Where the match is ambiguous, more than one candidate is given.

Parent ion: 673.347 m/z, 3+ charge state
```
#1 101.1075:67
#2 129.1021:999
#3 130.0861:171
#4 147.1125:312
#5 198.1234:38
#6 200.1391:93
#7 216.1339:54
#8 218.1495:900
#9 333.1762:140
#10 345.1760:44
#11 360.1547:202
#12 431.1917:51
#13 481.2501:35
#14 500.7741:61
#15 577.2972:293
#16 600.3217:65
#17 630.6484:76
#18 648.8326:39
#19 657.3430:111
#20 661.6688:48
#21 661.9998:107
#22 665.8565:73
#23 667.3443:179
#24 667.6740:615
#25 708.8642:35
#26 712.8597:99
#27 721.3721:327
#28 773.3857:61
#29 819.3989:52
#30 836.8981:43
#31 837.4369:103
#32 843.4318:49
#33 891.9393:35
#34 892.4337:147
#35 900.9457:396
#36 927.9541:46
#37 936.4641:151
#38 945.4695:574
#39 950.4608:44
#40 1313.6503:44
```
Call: KSEKERIEAQNQPFDAK, probability 99%
Modifications: none
Elemental formula: C86H140N26O30
Monoisotopic mass: 2017.0229 Da
Source protein: Myosin-3 (MYH3, P11055)
Residues: 19-35
Taxon: Homo sapiens
Stretches of unproven order: R6-E8, A9-Q10, P13-F14
Labelled peaks:
```
#1 101.1075:67 = a1
#2 129.1021:999 = y1-H2O
#3 130.0861:171 = y1-NH3
#4 147.1125:312 = y1
#5 198.1234:38 = b2-H2O
#6 200.1391:93 = y2-H2O
#7 216.1339:54 = b2
#8 218.1495:900 = y2
#9 333.1762:140 = y3
#10 345.1760:44 = b3
#11 360.1547:202 = int PFD
#12 431.1917:51 = int PFDA
#13 481.2501:35 = none
#14 500.7741:61 = b8++
#15 577.2972:293 = y5
#16 600.3217:65 = b10++
#17 630.6484:76 = y16+++
#18 648.8326:39 = b11-NH3++
#19 657.3430:111 = b11++
#20 661.6688:48 = none
#21 661.9998:107 = none
#22 665.8565:73 = none
#23 667.3443:179 = precursor-H2O+++
#24 667.6740:615 = precursor-NH3+++
#25 708.8642:35 = y12++
#26 712.8597:99 = b12-NH3++
#27 721.3721:327 = b12++
#28 773.3857:61 = y13++
#29 819.3989:52 = y7
#30 836.8981:43 = none
#31 837.4369:103 = y14++
#32 843.4318:49 = b14++
#33 891.9393:35 = b15-H2O++
#34 892.4337:147 = b15-NH3++
#35 900.9457:396 = b15++
#36 927.9541:46 = b16-NH3++
#37 936.4641:151 = b16++
#38 945.4695:574 = y16++
#39 950.4608:44 = none
#40 1313.6503:44 = none
```

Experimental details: Sample species: Homo sapiens. Enzymatic digestion was performed using trypsin. The technique used to fragment the peptides was HCD.